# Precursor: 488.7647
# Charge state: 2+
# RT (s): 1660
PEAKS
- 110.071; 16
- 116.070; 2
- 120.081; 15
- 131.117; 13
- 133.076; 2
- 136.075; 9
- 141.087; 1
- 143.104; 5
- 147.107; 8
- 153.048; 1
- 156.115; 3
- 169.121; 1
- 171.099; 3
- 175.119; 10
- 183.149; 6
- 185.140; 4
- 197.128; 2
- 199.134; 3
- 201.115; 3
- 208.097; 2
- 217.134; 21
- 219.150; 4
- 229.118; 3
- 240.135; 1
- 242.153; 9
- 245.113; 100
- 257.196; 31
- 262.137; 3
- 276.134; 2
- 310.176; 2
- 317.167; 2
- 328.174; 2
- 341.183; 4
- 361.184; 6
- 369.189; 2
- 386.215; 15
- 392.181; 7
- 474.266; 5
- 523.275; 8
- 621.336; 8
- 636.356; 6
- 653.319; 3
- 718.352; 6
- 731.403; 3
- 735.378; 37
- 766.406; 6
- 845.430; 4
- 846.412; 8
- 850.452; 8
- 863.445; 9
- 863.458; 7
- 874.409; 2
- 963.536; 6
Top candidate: LQNFLDAR
Estimated confidence: 0.99
PTMs: none
Calculated monoisotopic mass: 975.5138 Da
Error: +1.1 ppm
Share of listed intensity explained: 26%
Bond coverage: 6 of 7
Explained peaks: 120.081 Imm-F, 175.119 y1, 242.153 b2, 361.184 y3, 474.266 y4, 621.336 y5, 718.352 y6-NH3, 735.378 y6, 845.430 y7-H2O, 846.412 y7-NH3, 863.445 y7

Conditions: The sample was digested using trypsin.